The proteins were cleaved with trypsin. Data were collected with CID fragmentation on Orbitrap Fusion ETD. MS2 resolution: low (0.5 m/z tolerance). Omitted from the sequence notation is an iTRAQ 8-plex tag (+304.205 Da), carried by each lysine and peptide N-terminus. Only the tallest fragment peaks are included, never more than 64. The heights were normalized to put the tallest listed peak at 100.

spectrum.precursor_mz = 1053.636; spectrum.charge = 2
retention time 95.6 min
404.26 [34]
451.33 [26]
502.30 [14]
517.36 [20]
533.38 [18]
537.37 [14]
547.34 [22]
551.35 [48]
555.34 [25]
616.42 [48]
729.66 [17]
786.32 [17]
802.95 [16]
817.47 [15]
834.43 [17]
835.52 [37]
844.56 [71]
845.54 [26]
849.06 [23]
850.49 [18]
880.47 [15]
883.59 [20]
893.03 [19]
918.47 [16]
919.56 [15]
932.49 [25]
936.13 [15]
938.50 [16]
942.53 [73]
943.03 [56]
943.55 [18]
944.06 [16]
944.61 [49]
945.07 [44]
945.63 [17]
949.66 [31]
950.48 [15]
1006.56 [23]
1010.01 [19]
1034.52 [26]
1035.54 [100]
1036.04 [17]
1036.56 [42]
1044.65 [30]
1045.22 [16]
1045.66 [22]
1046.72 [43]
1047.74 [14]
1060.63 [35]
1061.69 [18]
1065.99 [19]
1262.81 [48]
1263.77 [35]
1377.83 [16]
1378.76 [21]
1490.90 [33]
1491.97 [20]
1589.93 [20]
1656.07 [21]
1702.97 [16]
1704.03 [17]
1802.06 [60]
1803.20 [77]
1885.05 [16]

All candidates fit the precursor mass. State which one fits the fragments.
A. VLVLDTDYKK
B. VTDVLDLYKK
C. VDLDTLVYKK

A: VLVLDTDYKK. Matched b and y ions by option: 16 for A, 7 for B and 7 for C.

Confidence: strong
Peaks accounted for: b1 at 404.26, y1 at 451.33, b2 at 517.36, b3 at 616.42, b4 at 729.66, b5 at 844.56, b5 iso1 at 845.54, y2 at 883.59, b6 at 945.63, precursor-H2O^2+ at 1044.65, y3 at 1046.72, y3 iso1 at 1047.74, b7 at 1060.63, b7 iso1 at 1061.69, y5 at 1262.81, y5 iso1 at 1263.77, y6 at 1377.83, y7 at 1490.90, y7 iso1 at 1491.97, y8 at 1589.93, b9 at 1656.07, y9 at 1702.97, y9 iso1 at 1704.03